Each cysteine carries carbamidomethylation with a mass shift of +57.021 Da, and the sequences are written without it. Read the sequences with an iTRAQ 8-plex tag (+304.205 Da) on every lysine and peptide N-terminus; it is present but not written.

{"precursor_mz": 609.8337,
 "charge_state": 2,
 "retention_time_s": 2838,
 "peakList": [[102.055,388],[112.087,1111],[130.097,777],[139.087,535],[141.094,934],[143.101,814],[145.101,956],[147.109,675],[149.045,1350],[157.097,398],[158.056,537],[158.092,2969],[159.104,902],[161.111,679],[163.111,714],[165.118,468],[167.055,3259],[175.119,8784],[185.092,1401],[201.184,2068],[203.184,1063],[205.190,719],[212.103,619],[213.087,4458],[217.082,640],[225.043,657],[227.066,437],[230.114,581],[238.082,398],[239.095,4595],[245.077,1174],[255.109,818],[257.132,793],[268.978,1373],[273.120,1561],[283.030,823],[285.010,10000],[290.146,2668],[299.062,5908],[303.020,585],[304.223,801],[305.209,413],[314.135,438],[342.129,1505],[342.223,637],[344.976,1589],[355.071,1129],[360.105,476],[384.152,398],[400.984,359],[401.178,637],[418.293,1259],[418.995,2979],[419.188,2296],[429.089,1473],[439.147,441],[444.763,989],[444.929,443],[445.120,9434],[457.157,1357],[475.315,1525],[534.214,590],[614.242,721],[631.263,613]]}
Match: LGLPDEDR
Confidence: 0.99
Elemental formula: C45[13C]7H87N14[15N]O18
Precursor error: -2.5 ppm
Matched intensity: 28%
Backbone bonds with an ion: 7 of 7
Neutral mass: 1217.653 Da
Order not shown by the fragments: none
Fragment annotation: y(1) 175.119, y(1)-NH3 158.092, y(2) 290.146, y(3) 419.188, y(2)-NH3 273.120, b(2) 475.315, internal-PDE 342.129, internal-PDED 457.157, b(1) 418.293, imm. R-NH3 112.087, y(5)-NH3 614.242, y(3)-H2O 401.178, y(5) 631.263, y(4) 534.214, internal-DED 360.105, cleaved tag 305.209, imm. E 102.055

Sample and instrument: Organism(s): Rattus rattus. Recorded for this sample: material: INS-1E insulinoma cells; strain: INS-1E. Protease: trypsin. The measurements used LTQ Orbitrap Velos as the mass spectrometer and HCD for fragmentation.